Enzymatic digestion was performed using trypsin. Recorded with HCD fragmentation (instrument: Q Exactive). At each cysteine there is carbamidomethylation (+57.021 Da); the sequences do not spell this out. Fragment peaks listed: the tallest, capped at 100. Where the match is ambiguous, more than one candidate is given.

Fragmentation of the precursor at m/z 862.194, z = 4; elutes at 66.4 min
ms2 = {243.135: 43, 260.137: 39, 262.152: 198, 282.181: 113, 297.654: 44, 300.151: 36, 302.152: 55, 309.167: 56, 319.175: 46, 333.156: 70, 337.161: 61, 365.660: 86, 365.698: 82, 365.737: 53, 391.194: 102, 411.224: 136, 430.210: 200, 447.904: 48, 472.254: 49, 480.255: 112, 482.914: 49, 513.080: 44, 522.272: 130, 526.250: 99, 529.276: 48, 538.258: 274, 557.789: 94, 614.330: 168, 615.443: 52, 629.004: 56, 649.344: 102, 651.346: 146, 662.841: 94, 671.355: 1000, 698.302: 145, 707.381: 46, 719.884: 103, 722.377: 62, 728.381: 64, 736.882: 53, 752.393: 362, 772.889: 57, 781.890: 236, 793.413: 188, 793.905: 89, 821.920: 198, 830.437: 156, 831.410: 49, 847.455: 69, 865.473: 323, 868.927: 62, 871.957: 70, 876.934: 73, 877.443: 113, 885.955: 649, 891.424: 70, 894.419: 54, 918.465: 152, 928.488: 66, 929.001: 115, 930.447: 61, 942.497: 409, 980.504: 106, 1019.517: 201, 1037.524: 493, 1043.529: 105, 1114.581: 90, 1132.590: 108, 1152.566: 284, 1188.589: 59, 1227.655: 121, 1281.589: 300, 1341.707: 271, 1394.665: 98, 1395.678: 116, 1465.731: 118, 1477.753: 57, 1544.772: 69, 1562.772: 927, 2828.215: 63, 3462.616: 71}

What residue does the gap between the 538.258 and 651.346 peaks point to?
The gap comes to 113.088. The residue that fits is leucine or isoleucine (L/I), residue mass 113.084.

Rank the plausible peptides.
AGAHKQEAHLALNPFGQIPALEDGDLTLFESR (0.99)

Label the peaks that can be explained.
ion	m/z
b13++	671.355
y14	1562.772
b17++	885.955
y9	1037.524
b18++	942.497
y6	752.393
y7	865.473
y11	1281.589
y10	1152.566
y4	538.258
b13	1341.707
y14++	781.890
y9-H2O	1019.517
internal-PFGQ	430.210
y2	262.152
b16++	821.920
b15++	793.413
b12++	614.330
y5	651.346
internal-PALE	411.224
b10++	522.272
b12	1227.655
y13	1465.731
y12 iso1	1395.678
b17-NH3++	877.443
internal-IPA	282.181
b14+++	480.255
y8	980.504
b10	1043.529
b14++	719.884
y3	391.194
internal-PALED	526.250
y12	1394.665
b11++	557.789
b13-NH3++	662.841
b11	1114.581
b17-H2O++	876.934
internal-FGQ	333.156
y7-H2O	847.455
y14-H2O	1544.772
b4	337.161
b9	930.447
y14-H2O++	772.889
a4	309.167
internal-PFG	302.152
internal-LNPF	472.254
b13+++	447.904
b15+++	529.276
internal-LE	243.135

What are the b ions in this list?
b4, b9, b10, b11, b12, b13, b14, b15, b16, b17 and b18.

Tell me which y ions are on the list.
y2, y3, y4, y5, y6, y7, y8, y9, y10, y11, y12, y13 and y14.